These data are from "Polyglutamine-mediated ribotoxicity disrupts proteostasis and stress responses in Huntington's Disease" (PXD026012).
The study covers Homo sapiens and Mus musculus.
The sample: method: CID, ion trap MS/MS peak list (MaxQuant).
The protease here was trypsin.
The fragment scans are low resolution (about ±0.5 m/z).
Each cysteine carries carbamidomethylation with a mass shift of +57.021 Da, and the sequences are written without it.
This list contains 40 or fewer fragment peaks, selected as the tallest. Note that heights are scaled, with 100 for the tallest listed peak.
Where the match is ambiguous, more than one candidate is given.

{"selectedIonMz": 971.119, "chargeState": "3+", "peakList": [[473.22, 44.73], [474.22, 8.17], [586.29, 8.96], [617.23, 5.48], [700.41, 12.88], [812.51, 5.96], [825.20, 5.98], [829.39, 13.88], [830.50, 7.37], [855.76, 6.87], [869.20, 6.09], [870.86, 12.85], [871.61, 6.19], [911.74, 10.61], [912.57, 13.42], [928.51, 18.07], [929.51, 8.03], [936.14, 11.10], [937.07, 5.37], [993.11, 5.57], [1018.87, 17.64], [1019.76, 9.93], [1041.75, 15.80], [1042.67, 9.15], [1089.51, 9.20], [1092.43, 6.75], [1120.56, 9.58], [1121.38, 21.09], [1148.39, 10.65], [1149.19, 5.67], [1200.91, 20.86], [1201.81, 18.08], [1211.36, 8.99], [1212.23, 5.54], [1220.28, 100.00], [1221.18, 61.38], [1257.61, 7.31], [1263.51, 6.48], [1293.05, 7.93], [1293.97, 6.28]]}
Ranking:
  DANDNSPVFESSPYEAFIVENLPGGSR (0.90)
Formula: C127H187N33O46
Calculated monoisotopic mass: 2910.3308 Da
Bond coverage: 9 of 26
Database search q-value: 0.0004
Protein match: Protocadherin Fat 1 (FAT1, Q14517)
Location: 2801-2827
Neutral mass: 2910.335 Da
Order taken from the database: D1-S6, P7-E10, P13-F17, P23-R27
Assigned peaks: 473.22 is y5, 586.29 is y6, 700.41 is y7, 829.39 is y8, 928.51 is y9, 825.20 is y15^2+, 1148.39 is y21^2+, 617.23 is b6, 1089.51 is b10, 1263.51 is b12, 936.14 is b17^2+, 1220.28 is b22^2+, 812.51 is y8-NH3, 1211.36 is b22-H2O^2+, 474.22 is y5 isotope, 830.50 is y8 isotope, 929.51 is y9 isotope